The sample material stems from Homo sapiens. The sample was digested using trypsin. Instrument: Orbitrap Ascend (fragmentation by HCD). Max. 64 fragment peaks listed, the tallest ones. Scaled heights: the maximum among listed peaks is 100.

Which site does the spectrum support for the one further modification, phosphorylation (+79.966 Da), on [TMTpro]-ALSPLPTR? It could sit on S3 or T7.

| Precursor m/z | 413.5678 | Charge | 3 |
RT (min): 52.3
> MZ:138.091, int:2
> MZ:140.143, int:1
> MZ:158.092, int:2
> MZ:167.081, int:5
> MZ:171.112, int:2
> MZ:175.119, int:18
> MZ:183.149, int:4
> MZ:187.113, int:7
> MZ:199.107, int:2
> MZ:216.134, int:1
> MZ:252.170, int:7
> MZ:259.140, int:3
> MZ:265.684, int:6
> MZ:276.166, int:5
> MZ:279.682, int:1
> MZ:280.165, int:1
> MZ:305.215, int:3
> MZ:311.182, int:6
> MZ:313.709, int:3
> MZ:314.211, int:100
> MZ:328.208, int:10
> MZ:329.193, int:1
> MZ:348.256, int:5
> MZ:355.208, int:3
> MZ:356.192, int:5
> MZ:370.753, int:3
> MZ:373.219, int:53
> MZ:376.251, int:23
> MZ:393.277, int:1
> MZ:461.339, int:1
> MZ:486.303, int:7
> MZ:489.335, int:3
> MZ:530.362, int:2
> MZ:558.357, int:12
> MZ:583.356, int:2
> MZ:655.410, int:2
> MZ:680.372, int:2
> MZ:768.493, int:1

With the modification at S3, the peptide reads [TMTpro]-ALS[Phospho]PLPTR. y3^2 at 187.113, y3 at 373.219 and y4 at 486.303: consistent with S3, not with T7.

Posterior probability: 99%
Fragment assignments: 373.219 is y3 | 376.251 is b1 | 175.119 is y1 | 558.357 is b3-H3PO4 | 486.303 is y4 | 187.113 is y3^2 | 276.166 is y2 | 356.192 is y3-NH3 | 348.256 is a1 | 259.140 is y2-NH3 | 355.208 is y3-H2O | 489.335 is b2 | 305.215 is whole tag | 583.356 is y5 | 171.112 is internal PT-CO | 158.092 is y1-NH3 | 655.410 is b4-H3PO4 | 199.107 is internal PT | 461.339 is a2 | 768.493 is b5-H3PO4